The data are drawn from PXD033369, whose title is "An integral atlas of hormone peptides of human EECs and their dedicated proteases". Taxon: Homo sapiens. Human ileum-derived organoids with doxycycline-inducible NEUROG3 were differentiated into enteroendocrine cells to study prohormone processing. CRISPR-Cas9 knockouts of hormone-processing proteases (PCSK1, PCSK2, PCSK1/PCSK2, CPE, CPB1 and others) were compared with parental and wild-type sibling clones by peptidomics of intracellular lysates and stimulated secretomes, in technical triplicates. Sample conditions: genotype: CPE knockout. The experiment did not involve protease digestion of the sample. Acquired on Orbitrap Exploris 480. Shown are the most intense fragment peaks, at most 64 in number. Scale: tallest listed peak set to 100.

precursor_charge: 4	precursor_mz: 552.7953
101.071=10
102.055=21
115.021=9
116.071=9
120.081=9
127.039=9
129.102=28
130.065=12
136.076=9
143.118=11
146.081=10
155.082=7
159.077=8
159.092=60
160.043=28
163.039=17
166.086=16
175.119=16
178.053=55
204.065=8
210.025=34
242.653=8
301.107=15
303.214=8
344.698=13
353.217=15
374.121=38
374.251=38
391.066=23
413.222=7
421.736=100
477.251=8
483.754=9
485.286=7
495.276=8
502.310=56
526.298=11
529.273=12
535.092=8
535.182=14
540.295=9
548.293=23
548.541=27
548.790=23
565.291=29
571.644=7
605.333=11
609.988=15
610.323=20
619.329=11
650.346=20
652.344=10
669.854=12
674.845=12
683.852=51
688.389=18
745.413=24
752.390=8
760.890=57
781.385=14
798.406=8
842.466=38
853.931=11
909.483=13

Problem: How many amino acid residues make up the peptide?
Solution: 20 residues.

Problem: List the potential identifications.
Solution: {"(pyro)-QGLVDREKGLSAEPGWQAKR": 0.99}

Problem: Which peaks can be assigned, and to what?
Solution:
ion	m/z
imm. Q	101.071
imm. E	102.055
internal-PG	155.082
internal-SA	159.077
imm. W	159.092
y1	175.119
y2	303.214
y5 2+	344.698
y3	374.251
b12 3+	413.222
y7 2+	421.736
y8-H2O 2+	477.251
b9 2+	483.754
y4-NH3	485.286
y4	502.310
internal-DREK	529.273
b10 2+	540.295
precursor-H2O 4+	548.293
precursor-NH3 4+	548.541
precursor-NH3 4+ iso1	548.790
y10 2+	565.291
y15 3+	571.644
y16 3+	609.988
b12-H2O 2+	610.323
b12 2+	619.329
y12 2+	650.346
b6	652.344
b13-H2O 2+	674.845
b13 2+	683.852
y5	688.389
y6	745.413
b15 2+	760.890
b7	781.385
y7	842.466
b16 2+	853.931
b8	909.483

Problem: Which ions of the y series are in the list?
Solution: y1, y2, y3, y4, y5, y6, y7, y10, y12, y15 and y16.